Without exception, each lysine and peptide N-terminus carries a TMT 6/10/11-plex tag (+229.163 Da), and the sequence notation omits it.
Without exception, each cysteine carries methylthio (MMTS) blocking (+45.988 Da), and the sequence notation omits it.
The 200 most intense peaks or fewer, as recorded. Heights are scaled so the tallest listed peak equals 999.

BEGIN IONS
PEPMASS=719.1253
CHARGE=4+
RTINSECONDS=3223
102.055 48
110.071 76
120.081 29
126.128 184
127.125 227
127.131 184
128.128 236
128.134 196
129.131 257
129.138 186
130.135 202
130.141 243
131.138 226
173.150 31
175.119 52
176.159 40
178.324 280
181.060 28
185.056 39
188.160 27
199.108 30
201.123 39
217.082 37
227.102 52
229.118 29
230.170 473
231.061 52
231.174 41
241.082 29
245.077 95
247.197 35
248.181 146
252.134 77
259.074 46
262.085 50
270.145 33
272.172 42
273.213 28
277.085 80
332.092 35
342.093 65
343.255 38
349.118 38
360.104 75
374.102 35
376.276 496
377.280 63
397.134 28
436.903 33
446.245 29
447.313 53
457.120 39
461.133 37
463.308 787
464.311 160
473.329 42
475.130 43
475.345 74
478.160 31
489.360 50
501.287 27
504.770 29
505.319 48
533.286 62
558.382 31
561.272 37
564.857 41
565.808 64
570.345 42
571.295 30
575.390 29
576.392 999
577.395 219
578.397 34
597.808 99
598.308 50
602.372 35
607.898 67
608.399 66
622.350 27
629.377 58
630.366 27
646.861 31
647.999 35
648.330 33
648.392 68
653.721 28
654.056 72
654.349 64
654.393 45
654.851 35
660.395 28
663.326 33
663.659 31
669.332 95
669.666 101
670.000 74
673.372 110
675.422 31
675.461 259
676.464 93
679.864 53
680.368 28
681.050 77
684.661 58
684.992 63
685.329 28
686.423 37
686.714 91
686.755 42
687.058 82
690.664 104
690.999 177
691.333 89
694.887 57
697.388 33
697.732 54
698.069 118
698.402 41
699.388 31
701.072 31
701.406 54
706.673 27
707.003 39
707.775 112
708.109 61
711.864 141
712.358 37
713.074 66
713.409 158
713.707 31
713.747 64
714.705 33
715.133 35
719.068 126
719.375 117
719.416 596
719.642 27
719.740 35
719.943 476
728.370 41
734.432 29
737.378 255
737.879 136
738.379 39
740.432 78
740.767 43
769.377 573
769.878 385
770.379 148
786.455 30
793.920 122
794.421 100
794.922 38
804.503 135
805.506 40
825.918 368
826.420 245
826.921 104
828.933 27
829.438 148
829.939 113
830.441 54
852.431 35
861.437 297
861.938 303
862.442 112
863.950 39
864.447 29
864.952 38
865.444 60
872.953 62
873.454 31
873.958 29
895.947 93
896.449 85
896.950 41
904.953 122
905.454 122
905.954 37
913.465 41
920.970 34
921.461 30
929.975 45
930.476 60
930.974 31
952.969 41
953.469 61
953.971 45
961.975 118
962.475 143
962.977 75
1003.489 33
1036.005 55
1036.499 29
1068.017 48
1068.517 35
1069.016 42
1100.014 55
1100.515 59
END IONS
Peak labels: y1 +K (376.276); y2 +S (463.308); y3 +I (576.392); y4 +V (675.461); y5 +E (804.503); b2 +SE (446.245); b5²⁺ +MKM (533.286); b6²⁺ +E (597.808); b7²⁺ +I (654.349); b8²⁺ +D (711.864); b9²⁺ +D (769.377); b10²⁺ +L (825.918); b11²⁺ +A (861.437); b12²⁺ +S (904.953); b13²⁺ +N (961.975); b15²⁺ +M[Oxidation]E (1100.014); y3-H2O (558.382); b11-H2O²⁺ (852.431); b12-H2O²⁺ (895.947); b13-H2O²⁺ (952.969); b13-NH3²⁺ (953.469); int IS (201.123); int ID (229.118); int DD (231.061); int NM[Oxidation] (262.085); imm. E (102.055); intact tag (230.170); tag reporter (126.128); tag reporter (127.125); tag reporter (127.131); tag reporter (128.128); tag reporter (128.134); tag reporter (129.131); tag reporter (129.138); tag reporter (130.135); tag reporter (130.141); tag reporter (131.138); intact tag+i (231.174); y1+i (377.280); y2+i (464.311); y3+i (577.395); y3+2i (578.397); b6²⁺+i (598.308); b7²⁺+i (654.851); y4+i (676.464); b9²⁺+i (769.878); b9²⁺+2i (770.379); y5+i (805.506); b10²⁺+i (826.420); b10²⁺+2i (826.921); b11²⁺+i (861.938); b11²⁺+2i (862.442); b12-H2O²⁺+i (896.449); b12-H2O²⁺+2i (896.950); b12²⁺+i (905.454); b12²⁺+2i (905.954); b13-NH3²⁺+i (953.971); b13²⁺+i (962.475); b13²⁺+2i (962.977); b15²⁺+i (1100.515)
Ranking:
1. SEMKMEIDDLASNM[Oxidation]EVISK - 90%
Calculated monoisotopic mass: 2872.4841 Da; Error: -4.2 ppm; Intensity explained: 54%; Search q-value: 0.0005; Source protein: Myosin-1 (Myh1, Q5SX40); Residues: 1229-1247; Taxon: Mus musculus; Observed mass: 2872.472 Da; Order not fixed by the main ion series: S1-E2, M3-M5

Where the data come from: Sample species: Mus musculus. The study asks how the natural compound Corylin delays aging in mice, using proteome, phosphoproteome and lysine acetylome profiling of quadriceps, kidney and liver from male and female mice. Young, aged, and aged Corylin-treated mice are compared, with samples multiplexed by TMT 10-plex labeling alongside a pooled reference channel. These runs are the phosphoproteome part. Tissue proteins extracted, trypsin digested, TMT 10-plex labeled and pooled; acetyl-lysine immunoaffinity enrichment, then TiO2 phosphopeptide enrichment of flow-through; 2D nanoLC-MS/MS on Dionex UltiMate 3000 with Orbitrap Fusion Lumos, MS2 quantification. The sample: strain: C57BL/6J; material: quadriceps muscle; extract: TiO2 phosphopeptide enrichment (acetyl-lysine flow-through); sex: male; mixed groups: young, aged, aged + Corylin, pooled reference. Protease: trypsin. Spectra were acquired on Orbitrap Fusion Lumos.